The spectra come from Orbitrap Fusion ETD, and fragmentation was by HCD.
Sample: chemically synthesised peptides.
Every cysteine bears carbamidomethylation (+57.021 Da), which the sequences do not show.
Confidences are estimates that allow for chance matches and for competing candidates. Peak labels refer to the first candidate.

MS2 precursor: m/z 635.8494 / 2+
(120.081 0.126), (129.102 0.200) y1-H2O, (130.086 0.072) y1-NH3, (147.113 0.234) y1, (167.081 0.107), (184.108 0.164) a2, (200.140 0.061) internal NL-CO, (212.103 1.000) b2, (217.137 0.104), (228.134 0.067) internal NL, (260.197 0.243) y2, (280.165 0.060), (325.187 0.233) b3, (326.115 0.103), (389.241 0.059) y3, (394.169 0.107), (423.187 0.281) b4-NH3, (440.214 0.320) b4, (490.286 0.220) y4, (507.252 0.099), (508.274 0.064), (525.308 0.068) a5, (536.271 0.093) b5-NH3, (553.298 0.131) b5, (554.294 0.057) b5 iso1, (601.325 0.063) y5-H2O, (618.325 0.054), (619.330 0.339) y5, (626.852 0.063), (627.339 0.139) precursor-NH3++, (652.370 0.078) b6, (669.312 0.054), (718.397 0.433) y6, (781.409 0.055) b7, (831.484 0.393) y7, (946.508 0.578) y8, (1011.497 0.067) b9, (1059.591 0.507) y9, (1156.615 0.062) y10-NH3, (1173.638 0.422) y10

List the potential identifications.
PNLDLVETEIK
Assignment confidence: high, 99%

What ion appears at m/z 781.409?
The peak at m/z 781.409 is assigned to b7, which represents the first 7 residues (PNLDLVE), charge 1+.

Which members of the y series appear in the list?
y1, y2, y3, y4, y5, y6, y7, y8, y9 and y10.

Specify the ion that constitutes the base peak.
The m/z 212.103 peak is b2, meaning the first 2 residues (PN), charge 1+.